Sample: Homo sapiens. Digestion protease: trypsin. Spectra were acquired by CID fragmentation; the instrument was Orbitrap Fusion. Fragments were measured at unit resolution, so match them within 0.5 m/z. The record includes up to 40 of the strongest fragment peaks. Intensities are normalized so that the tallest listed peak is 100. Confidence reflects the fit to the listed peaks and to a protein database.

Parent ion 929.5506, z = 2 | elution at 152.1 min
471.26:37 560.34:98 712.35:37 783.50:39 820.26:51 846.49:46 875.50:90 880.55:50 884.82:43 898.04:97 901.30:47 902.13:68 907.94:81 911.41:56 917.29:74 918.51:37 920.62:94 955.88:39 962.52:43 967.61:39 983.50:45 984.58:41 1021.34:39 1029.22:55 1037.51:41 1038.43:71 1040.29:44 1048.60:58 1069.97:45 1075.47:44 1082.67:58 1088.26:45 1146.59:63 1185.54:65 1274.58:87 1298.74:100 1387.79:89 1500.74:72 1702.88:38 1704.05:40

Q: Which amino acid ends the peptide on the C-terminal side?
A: R = arginine.

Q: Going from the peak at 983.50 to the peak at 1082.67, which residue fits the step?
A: Subtraction gives 99.17, which matches the residue mass of valine (V) (99.07).

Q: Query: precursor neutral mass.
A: First m/z − 1.00728, then × 2: 1857.087 Da.

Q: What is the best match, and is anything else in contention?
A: (tmt)-QLLQATVVLC(cam)QSLR 90%

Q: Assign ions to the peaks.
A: y7 = 875.50, y9 = 1075.47, y10 = 1146.59, y11 = 1274.58, y12 = 1387.79, y13 = 1500.74, b2 = 471.26, b4 = 712.35, b5 = 783.50, b7 = 983.50, b8 = 1082.67, p-H2O 2+ = 920.62